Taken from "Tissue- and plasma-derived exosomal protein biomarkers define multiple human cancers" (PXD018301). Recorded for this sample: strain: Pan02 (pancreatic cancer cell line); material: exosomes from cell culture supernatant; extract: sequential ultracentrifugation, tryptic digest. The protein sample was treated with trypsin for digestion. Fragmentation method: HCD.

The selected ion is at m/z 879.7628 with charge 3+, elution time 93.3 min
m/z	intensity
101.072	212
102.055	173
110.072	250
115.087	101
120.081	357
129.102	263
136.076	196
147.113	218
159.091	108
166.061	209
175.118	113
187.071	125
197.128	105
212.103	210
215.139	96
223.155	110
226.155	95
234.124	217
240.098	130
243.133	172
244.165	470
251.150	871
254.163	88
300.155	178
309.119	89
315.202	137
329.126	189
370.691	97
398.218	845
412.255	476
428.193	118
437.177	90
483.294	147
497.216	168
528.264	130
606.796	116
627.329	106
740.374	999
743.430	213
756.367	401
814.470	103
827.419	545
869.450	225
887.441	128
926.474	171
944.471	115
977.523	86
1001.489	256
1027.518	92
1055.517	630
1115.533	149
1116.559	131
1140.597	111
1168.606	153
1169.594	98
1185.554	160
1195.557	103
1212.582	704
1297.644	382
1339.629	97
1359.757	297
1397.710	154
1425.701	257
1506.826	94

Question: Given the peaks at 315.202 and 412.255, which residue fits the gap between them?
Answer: Taking the difference yields 97.053, in agreement with proline (P), residue mass 97.053.

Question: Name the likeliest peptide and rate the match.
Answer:
  PREPFELGELEQPNGGFPC(+57.02)APAPK	0.99

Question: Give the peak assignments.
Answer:
101.072: imm(Q)
102.055: imm(E)
120.081: imm(F)
129.102: y1-H2O
147.113: y1
187.071: internal GE
212.103: internal PN
215.139: internal EL-CO
226.155: y2-H2O
243.133: internal EL
244.165: y2
254.163: b2
300.155: internal ELG
315.202: y3
329.126: internal PC(+57.02)A
370.691: y7++
412.255: y4
483.294: y5
497.216: internal PC(+57.02)APA
528.264: b9++
606.796: y12++
627.329: b5
740.374: y7
756.367: b6
869.450: b7
887.441: y8
926.474: b8
944.471: y9
1001.489: y10
1027.518: a9
1055.517: b9
1115.533: y11
1168.606: b10
1195.557: y12-NH3
1212.582: y12
1297.644: b11
1397.710: a12
1425.701: b12

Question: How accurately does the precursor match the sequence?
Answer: The calculated m/z comes out at 879.7637, for an error of -1.0 ppm.